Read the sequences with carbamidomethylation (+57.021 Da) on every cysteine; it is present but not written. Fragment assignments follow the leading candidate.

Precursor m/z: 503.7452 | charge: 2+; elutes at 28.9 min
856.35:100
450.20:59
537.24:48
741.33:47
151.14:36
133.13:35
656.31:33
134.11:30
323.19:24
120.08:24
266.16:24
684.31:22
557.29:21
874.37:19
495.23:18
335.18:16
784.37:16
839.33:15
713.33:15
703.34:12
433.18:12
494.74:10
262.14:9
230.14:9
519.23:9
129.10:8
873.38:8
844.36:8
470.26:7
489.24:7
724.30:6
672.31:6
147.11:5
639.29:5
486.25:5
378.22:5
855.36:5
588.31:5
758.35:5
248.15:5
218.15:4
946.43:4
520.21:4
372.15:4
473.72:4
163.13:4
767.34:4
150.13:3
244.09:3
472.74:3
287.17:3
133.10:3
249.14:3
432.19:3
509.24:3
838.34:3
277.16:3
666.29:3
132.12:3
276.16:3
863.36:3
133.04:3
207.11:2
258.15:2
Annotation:
mz,ion
120.08,F immonium
133.13,y1-H2O
134.11,y1-NH3
151.14,y1
248.15,y2-H2O
249.14,y2-NH3
266.16,y2
323.19,y3
335.18,b3
432.19,b4-H2O
433.18,b4-NH3
450.20,b4
470.26,y4
494.74,p-H2O(2+)
495.23,p-NH3(2+)
509.24,a5
519.23,b5-H2O
520.21,b5-NH3
537.24,b5
557.29,y5
656.31,a6
666.29,b6-H2O
672.31,y6
684.31,b6
713.33,a7
724.30,b7-NH3
741.33,b7
838.34,b8-H2O
839.33,b8-NH3
844.36,y8
856.35,b8
Top hit: R(+6)GDDSFGDK(+4)
Match confidence: confident, 99%
Could also be: none in contention
Molecular formula: C34[13C]6H57[2H]4N13O17; Calculated monoisotopic mass: 1005.4761 Da; Precursor mass error: -0.2 ppm; Explained intensity: 78%; Cleavages seen: 7 of 8; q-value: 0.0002; Source protein: Eukaryotic translation initiation factor 4B (EIF4B, P23588); Species: Homo sapiens; Order not fixed by the main ion series: G2-D3

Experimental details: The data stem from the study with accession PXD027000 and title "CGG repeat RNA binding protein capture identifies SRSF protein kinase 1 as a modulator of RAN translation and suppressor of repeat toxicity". Sample origin: Homo sapiens. Conditions of this sample: strain: HEK293T; material: cells; extract: FLAG pull-down of PP7-tagged RNA. Protease: trypsin. MS instrument: Orbitrap Fusion | fragmentation: HCD.